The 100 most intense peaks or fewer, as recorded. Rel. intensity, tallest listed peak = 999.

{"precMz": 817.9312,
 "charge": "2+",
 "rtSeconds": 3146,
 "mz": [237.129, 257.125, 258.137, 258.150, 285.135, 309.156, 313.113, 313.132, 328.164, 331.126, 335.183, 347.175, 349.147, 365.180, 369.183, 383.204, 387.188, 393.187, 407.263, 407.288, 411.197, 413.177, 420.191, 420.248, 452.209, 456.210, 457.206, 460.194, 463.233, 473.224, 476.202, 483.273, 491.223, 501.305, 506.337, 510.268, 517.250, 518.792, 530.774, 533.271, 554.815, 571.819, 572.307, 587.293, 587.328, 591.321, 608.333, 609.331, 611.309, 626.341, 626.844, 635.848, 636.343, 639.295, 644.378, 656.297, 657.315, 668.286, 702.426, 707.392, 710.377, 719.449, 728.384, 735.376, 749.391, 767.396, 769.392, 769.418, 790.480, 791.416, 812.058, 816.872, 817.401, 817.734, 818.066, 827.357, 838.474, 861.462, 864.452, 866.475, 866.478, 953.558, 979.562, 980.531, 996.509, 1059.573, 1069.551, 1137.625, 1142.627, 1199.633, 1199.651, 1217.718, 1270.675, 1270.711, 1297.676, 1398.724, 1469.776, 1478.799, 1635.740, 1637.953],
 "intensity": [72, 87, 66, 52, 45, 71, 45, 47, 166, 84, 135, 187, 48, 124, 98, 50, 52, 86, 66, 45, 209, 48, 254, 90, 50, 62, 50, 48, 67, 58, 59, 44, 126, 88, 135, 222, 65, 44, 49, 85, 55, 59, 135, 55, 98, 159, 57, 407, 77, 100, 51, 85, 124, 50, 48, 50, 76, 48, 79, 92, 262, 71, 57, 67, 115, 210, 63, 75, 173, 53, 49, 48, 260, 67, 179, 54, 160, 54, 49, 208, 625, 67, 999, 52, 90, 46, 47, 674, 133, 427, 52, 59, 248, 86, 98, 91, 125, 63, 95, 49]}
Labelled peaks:
257.125 internal-GAQ
365.180 y3
383.204 a4
393.187 b4-H2O
411.197 b4
510.268 b5
571.819 b11++
591.321 b6-H2O
609.331 b6
635.848 b13++
636.343 b13++ isotope
656.297 y6
710.377 b7
735.376 b15++
749.391 b8-H2O
767.396 b8
769.392 y7
838.474 a9
866.475 b9
979.562 b10
1142.627 b11
1199.633 b12
1270.675 b13
1398.724 b14
1469.776 b15
Peptide call: TATHVVTGVLYGAQAF, probability 99%
Mods: none
Monoisotopic mass: 1633.8464 Da
Explained intensity: 40%
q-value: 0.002
Neutral mass: 1633.848 Da
Peptide ends: one end was not made by the enzyme
Stretches of unproven order: T1-H4

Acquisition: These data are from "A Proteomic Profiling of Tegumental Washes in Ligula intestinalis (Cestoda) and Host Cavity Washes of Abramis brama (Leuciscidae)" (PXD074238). Experimental condition: extract: PBS wash with protease inhibitors. Proteins were subjected to digestion with trypsin. What were the spectra measured on? timsTOF Pro.